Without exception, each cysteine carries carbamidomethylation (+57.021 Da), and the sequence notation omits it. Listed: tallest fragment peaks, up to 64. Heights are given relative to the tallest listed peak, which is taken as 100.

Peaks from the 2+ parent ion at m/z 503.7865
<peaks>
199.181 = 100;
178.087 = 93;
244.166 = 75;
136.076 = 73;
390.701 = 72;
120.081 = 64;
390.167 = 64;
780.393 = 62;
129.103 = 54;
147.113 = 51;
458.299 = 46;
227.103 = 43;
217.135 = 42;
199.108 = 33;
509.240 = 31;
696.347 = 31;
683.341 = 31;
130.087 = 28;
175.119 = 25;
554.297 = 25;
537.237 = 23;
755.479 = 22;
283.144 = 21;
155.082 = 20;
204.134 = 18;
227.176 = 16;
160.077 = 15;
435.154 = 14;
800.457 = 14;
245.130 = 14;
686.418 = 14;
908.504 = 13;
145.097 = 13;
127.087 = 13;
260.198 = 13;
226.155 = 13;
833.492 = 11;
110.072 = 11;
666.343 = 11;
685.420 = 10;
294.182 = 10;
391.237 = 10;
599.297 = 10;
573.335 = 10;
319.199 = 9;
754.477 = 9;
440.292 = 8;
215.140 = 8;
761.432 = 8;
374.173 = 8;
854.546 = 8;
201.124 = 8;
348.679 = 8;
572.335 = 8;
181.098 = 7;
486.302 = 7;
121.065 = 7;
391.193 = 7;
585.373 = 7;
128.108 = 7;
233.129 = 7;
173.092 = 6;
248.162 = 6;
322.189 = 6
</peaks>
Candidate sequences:
1) LLPEYFPK | high
Chemical formula: C51H75N9O12
Precursor mass error: +4.9 ppm
Matched intensity: 50%
Bonds covered: 6 of 7
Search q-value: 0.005
Protein's organism: Bombyx mori
Order not fixed by the main ion series: none
Fragment annotation: 147.113 y1; 244.166 y2; 391.237 y3; 554.297 y4; 683.341 y5; 780.393 y6; 390.701 y6++; 227.176 b2; 129.103 y1-H2O; 130.087 y1-NH3; 226.155 y2-H2O; 199.181 a2; 390.167 PEY internal; 537.237 PEYF internal; 120.081 imm. F; 136.076 imm. Y

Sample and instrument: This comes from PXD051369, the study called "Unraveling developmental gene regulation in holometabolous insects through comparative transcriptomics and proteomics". The specimen is from Bombyx mori. Sample details: material: whole animal; time: pupa, day 3 post-pupation; stage: pupa. enzyme=trypsin. Spectra were acquired by HCD fragmentation; the instrument was Orbitrap Exploris 480.